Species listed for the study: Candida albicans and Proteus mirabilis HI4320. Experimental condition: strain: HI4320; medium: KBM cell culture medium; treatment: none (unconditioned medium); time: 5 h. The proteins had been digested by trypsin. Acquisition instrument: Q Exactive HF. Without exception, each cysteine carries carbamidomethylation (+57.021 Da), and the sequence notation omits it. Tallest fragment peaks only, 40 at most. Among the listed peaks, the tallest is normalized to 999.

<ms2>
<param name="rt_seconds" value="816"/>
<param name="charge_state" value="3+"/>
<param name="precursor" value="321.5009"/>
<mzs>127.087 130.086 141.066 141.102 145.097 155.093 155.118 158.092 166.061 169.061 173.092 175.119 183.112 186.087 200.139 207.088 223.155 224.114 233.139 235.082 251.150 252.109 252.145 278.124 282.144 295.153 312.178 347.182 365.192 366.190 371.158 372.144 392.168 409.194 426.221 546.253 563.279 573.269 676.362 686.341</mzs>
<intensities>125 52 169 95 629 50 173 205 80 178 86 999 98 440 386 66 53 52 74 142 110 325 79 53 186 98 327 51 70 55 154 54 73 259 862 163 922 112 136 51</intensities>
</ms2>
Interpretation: TANIHNHR 0.99
Modifications: none
Chemical formula: C39H63N17O12
Calculated mass: 961.4842 Da
Share of listed intensity explained: 71%
Bonds covered: 6 of 7
From protein: GMP synthase [glutamine-hydrolyzing] (guaA, B4EY59)
Residues: 2-9
Taxon: Proteus mirabilis
Stretches of unproven order: T1-A2
Peak labels: [(145.097, "a2"), (158.092, "y1-NH3"), (173.092, "b2"), (175.119, "y1"), (186.087, "int(AN)"), (223.155, "int(IH-CO)"), (224.114, "int(HN-CO)"), (251.150, "int(IH)"), (252.109, "int(HN)"), (282.144, "y4²⁺"), (295.153, "y2-NH3"), (312.178, "y2"), (365.192, "int(NIH)"), (409.194, "y3-NH3"), (426.221, "y3"), (546.253, "y4-NH3"), (563.279, "y4"), (676.362, "y5")]